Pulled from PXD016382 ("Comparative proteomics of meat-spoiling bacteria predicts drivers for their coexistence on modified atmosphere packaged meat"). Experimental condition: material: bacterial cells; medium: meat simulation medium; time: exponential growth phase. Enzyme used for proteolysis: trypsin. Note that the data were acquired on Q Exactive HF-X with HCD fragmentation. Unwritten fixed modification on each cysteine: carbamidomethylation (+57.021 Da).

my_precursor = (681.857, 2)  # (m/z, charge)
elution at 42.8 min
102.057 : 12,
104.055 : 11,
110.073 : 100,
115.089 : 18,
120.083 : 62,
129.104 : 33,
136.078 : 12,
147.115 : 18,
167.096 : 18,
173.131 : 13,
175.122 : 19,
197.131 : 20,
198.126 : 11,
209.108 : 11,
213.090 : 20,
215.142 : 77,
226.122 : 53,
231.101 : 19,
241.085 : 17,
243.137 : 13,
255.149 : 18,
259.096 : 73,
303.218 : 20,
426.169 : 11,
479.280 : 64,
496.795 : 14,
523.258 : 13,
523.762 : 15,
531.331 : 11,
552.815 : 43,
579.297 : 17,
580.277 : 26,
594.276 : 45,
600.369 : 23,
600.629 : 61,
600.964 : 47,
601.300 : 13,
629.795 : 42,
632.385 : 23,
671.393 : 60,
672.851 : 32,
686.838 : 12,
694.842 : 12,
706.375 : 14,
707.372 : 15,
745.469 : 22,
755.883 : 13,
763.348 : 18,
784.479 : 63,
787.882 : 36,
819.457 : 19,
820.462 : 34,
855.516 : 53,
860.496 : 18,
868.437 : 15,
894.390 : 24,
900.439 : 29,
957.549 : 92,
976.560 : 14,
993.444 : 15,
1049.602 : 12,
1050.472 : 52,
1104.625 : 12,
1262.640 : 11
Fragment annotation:
y1 +R 175.12
y2 +K 303.22
y4 +VE 531.33
y5 +T 632.39
y6 +L 745.47
y7 +D 860.50
y8 +P 957.55
y8 2+ 479.28
y9 +F 1104.63
y9 2+ 552.82
b2 +EE 259.10
b2-H2O 241.09
a1 102.06
a2 231.10
precursor-H2O 2+ 672.85
immonium F 120.08
Suggested sequence: EEFPDLTVEKR 0.99
Mods: none; Chemical formula: C60H95N15O21; Intensity explained: 29%; Bonds covered: 8 of 10; Protein: RNA helicase transcriptional accessory protein (tex, A0A1D2LP95); Position in protein: 423-433; Taxon: Brochothrix thermosphacta; Observed mass: 1361.699 Da
Looks chimeric with: RYENEAMVGHAIASAGIPR, 3+, precursor 681.36. Ions: y7 671.39, b6 763.35, y8 784.48, y9 855.52, b7 894.39, y11 1049.60